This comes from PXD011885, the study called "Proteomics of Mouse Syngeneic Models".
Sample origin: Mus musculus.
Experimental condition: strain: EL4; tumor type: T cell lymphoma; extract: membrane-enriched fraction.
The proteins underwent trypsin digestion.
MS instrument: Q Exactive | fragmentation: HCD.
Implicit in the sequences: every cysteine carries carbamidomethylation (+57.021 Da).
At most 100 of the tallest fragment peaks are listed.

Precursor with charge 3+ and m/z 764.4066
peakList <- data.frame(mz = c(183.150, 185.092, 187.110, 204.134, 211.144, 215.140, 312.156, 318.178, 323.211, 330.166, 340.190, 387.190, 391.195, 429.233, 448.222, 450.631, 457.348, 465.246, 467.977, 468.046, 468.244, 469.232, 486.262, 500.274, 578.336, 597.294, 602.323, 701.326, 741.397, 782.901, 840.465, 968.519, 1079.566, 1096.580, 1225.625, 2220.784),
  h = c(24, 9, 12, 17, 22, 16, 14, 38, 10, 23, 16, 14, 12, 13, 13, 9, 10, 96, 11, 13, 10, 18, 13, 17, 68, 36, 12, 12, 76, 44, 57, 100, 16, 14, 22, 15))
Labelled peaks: 204.134 -> y2; 318.178 -> y3; 465.246 -> y4; 578.336 -> y5; 741.397 -> y6; 840.465 -> y7; 968.519 -> y9; 1096.580 -> y10; 1225.625 -> y11; 782.901 -> y14++; 215.140 -> b2; 330.166 -> b3; 429.233 -> b4; 500.274 -> b5; 187.110 -> y2-NH3; 448.222 -> y4-NH3; 1079.566 -> y10-NH3; 312.156 -> b3-H2O; 183.150 -> internal PL-CO; 211.144 -> internal PL; 340.190 -> internal PLE; 387.190 -> internal TDVA; 391.195 -> internal GAVY; 469.232 -> internal PLEE
ID: LTDVAVGAPLEEQGAVYIFNGK
Posterior probability: 99%
Elemental formula: C104H163N25O33 | Calculated mass: 2290.1845 Da | Explained intensity: 83% | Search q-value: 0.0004 | Protein's organism: Mus musculus